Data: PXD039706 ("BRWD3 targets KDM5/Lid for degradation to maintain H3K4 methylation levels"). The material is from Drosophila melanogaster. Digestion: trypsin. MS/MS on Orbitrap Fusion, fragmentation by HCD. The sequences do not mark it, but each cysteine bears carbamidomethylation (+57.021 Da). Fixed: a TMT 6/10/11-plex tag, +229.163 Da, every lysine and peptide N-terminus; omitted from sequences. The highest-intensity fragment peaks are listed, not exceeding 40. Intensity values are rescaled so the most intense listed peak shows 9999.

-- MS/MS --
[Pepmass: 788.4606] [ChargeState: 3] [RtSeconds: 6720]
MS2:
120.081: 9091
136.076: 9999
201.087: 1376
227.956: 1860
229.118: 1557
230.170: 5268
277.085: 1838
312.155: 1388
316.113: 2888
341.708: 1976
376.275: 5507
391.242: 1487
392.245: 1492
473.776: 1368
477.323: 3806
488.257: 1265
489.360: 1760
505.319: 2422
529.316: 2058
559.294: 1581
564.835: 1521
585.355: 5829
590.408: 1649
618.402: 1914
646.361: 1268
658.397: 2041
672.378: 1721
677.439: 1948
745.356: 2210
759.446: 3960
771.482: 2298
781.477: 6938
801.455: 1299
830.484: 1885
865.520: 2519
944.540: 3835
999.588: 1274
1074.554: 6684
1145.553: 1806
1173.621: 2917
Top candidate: ELSSIAEDVIIVTSSLTK
How sure: 99%
Also possible: -
Formula: C99[13C]8H185N21[15N]2O35
Matched intensity: 35%
Peak identities: 376.275: y1, 477.323: y2, 590.408: y3, 677.439: y4, 865.520: y6, 646.361: b4, 759.446: b5, 830.484: b6, 1074.554: b8, 1173.621: b9, 316.113: int AED, 230.170: whole tag